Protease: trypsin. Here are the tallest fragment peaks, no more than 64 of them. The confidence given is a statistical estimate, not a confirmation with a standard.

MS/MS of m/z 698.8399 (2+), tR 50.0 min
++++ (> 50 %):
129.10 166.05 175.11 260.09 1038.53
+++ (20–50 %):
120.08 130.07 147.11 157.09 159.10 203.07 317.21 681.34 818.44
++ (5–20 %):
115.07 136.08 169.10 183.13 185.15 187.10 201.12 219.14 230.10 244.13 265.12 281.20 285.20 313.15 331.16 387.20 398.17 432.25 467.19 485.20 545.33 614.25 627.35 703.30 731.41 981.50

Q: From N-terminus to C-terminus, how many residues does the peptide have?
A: 13 residues in total.

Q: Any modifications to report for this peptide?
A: No, nothing to report.

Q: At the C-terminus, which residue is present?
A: Lysine, symbol K.

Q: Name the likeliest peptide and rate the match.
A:
#1 SDGVGYSWIDGLK (prob. 0.99)

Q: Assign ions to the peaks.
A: {"y9": 1038.53, "y7": 818.44, "b2": 203.07, "y1": 147.11, "Imm-Y": 136.08, "y8": 981.50, "y4": 432.25, "y6": 731.41, "b5-H2O": 398.17, "y5": 545.33, "int SWI": 387.20}

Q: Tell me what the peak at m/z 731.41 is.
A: The peak at m/z 731.41 belongs to y6, i.e. the last 6 residues (WIDGLK), charge 1+.

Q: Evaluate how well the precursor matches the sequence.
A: Calculated m/z 698.8408 implies an error of -1.3 ppm.